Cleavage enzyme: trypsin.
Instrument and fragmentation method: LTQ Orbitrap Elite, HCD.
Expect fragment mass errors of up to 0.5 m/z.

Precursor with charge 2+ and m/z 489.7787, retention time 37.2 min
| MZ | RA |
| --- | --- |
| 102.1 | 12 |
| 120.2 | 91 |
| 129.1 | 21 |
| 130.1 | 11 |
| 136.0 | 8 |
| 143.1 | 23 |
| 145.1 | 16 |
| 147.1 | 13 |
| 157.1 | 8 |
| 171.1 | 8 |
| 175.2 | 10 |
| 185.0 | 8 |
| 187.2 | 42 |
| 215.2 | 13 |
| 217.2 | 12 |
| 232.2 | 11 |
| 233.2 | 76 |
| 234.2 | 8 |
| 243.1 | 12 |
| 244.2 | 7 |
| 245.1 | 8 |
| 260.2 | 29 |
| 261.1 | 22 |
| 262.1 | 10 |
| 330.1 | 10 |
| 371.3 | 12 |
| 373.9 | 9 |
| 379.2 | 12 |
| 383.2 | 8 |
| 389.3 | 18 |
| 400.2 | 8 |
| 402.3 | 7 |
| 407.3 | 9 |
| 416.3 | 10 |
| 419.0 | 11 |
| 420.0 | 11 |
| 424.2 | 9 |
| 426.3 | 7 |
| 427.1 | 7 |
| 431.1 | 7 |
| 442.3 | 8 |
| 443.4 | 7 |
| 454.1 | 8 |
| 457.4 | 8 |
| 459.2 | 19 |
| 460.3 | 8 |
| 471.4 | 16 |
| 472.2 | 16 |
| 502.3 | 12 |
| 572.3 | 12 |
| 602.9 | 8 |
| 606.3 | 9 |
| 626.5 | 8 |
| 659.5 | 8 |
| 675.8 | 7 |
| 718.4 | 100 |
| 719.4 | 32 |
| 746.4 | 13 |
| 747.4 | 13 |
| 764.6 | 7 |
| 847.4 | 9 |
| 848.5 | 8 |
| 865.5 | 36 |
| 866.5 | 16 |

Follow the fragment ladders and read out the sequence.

Precursor m/z 489.7787, charge 2+, neutral mass 977.543 Da.

y fragments, read from the C-terminus, starting with one water and one proton (19.018):
y1 147.1: +128.1 = K/Q
y2 260.2: +113.1 = L/I
y3 389.3: +129.1 = E
y4 502.3: +113.0 = L/I
y6 718.4: +216.1 = a gap that fits C + L/I, or D + T, or E + S (order open)
y7 865.5: +147.1 = F
From the final y ion to the full peptide (MH+): 113.1 = L/I

These steps get as far as LF[216.1 Da]LEL(K/Q), leaving the gaps open. Read L as L or I.

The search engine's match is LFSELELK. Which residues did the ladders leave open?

The gap of 216.1 is SE, calculated 216.075.
Whole peptide: calculated 977.543 Da, measured 977.543.

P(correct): 99%
Peak identities:
147.1	y1
260.2	y2
389.3	y3
502.3	y4
718.4	y6
865.5	y7
129.1	y1-H2O
847.4	y7-H2O
330.1	b3-H2O
459.2	b4-H2O
572.3	b5-H2O
233.2	a2
243.1	b2-H2O or y2-NH3
120.2	immonium F
866.5	y7 M+1